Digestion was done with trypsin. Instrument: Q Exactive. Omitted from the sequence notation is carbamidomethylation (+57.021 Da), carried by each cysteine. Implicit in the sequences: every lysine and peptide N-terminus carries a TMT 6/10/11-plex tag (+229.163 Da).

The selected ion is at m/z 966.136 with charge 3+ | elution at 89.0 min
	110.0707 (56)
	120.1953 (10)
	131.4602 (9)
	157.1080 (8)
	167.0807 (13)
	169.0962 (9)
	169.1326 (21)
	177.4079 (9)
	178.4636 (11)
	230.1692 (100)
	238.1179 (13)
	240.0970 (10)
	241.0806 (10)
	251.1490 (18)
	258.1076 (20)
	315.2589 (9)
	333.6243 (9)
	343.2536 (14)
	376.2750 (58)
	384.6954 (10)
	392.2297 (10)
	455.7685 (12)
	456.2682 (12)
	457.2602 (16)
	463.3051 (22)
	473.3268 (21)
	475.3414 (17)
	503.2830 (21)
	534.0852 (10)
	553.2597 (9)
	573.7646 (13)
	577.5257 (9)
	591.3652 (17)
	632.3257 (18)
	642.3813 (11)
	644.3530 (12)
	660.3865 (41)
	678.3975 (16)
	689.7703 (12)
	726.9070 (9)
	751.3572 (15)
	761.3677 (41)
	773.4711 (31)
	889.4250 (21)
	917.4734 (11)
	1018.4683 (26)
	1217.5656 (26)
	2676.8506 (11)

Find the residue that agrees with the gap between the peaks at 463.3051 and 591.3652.
Peak-to-peak difference 128.0601; matches glutamine (Q), residue mass 128.0586.

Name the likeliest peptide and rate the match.
ICEEQEQALQEMGLHLS(ph)QSK
Match confidence: high, 99%

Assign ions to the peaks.
376.2750 (y1) | 463.3051 (y2) | 591.3652 (y3) | 343.2536 (b1) | 503.2830 (b2) | 632.3257 (b3) | 761.3677 (b4) | 889.4250 (b5) | 1018.4683 (b6) | 1217.5656 (b8) | 660.3865 (y4-H3PO4) | 773.4711 (y5-H3PO4) | 455.7685 (y6-H3PO4++) | 315.2589 (a1) | 240.0970 (internal EQ-H2O) | 251.1490 (internal LH) | 258.1076 (internal EQ) | 110.0707 (imm. H) | 230.1692 (cleaved tag) | 456.2682 (y6-H3PO4++ isotope)

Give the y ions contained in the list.
y1, y2 and y3.

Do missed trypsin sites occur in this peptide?
Missed cleavages: none.

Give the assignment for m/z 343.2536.
The signal at m/z 343.2536 is annotated b1: the first residue (I), charge 1+.